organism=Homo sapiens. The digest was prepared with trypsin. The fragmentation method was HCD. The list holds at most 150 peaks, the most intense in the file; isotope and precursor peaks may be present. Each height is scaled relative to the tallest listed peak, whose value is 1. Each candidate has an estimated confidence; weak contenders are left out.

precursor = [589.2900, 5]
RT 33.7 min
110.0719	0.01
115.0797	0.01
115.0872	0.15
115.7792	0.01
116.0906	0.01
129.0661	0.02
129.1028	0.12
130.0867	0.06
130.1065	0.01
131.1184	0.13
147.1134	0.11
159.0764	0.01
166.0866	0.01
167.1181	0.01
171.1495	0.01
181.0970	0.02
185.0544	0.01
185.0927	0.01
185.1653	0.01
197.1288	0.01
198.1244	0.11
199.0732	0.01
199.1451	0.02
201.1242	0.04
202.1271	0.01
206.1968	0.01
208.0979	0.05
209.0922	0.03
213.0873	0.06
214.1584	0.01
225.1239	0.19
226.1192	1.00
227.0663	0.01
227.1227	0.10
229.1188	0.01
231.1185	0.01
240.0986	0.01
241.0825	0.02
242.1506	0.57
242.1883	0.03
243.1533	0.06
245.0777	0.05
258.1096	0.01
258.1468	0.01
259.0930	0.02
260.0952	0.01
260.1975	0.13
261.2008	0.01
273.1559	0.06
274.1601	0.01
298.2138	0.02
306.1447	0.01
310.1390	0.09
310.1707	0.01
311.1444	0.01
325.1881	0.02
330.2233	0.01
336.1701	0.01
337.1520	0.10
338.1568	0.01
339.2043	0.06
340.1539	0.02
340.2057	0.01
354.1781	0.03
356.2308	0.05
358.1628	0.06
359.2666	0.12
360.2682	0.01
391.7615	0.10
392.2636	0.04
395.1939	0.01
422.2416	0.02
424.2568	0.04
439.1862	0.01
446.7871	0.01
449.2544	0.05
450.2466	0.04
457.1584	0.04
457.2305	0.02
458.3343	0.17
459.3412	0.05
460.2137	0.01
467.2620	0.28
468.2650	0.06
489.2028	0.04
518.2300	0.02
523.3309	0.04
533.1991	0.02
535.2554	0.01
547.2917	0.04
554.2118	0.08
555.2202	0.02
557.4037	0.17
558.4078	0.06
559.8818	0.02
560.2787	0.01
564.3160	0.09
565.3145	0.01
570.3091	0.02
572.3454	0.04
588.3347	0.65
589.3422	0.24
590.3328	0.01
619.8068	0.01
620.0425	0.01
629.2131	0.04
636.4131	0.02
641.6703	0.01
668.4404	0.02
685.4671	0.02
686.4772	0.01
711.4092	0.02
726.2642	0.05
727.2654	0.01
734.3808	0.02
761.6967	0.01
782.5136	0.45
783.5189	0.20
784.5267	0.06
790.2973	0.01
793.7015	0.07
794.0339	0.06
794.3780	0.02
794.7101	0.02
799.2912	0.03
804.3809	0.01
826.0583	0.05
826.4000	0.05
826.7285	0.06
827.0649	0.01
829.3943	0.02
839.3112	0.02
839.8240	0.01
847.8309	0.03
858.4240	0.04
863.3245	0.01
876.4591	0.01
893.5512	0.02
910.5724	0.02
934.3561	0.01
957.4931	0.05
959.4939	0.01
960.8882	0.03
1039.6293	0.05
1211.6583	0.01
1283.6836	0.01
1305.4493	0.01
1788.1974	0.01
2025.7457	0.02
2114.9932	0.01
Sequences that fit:
1) IQPQPPDEDGDHSDKEDEQPQVVVLK 99%
Calculated mass: 2941.3941 Da; Error: +6.6 ppm; Share of listed intensity explained: 66%; Bonds covered: 13 of 25; Source protein: Uncharacterized protein KIAA1143 (KIAA1143, Q96AT1); Protein positions: 38-63; Taxon: Homo sapiens; Order not fixed by the main ion series: I1-Q2, P6-K15, E16-E18
Annotated peaks: 110.0719 immonium H | 129.1028 y1-H2O | 130.0867 y1-NH3 | 130.1065 y1-H2O isotope | 147.1134 y1 | 171.1495 internal VV-CO | 185.0927 internal PD-CO | 198.1244 internal QP-CO | 199.1451 internal VV | 213.0873 internal PD | 214.1584 a2 | 225.1239 b2-NH3 | 226.1192 internal QP | 227.0663 internal DE-H2O | 227.1227 internal QP isotope | 240.0986 internal EQ-H2O | 242.1506 b2 | 242.1883 y2-H2O | 243.1533 b2 isotope | 245.0777 internal DE | 258.1096 internal EQ | 258.1468 internal KE | 260.1975 y2 | 261.2008 y2 isotope | 298.2138 internal VVV | 310.1390 internal PPD | 311.1444 internal PPD isotope | 325.1881 internal PQV | 339.2043 b3 | 340.2057 b3 isotope | 354.1781 internal QPQ | 359.2666 y3 | 360.2682 y3 isotope | 391.7615 y7++ | 392.2636 y7++ isotope | 424.2568 internal PQVV | 439.1862 internal PPDE | 449.2544 b4-H2O | 457.1584 internal PDED | 458.3343 y4 | 459.3412 y4 isotope | 467.2620 b4 | 468.2650 b4 isotope | 535.2554 internal PQPPD | 547.2917 b5-NH3 | 554.2118 internal PPDED | 555.2202 internal PPDED isotope | 557.4037 y5 | 558.4078 y5 isotope | 564.3160 b5 | 565.3145 b5 isotope | 636.4131 internal PQVVVL | 668.4404 y6-NH3 | 685.4671 y6 | 782.5136 y7 | 783.5189 y7 isotope | 784.5267 y7 2nd isotope | 793.7015 y21+++ | 794.0339 y21+++ isotope | 826.0583 y22+++ | 826.4000 y22+++ isotope | 826.7285 y22+++ 2nd isotope | 827.0649 y22+++ 3rd isotope | 893.5512 y8-NH3 | 910.5724 y8 | 1283.6836 y11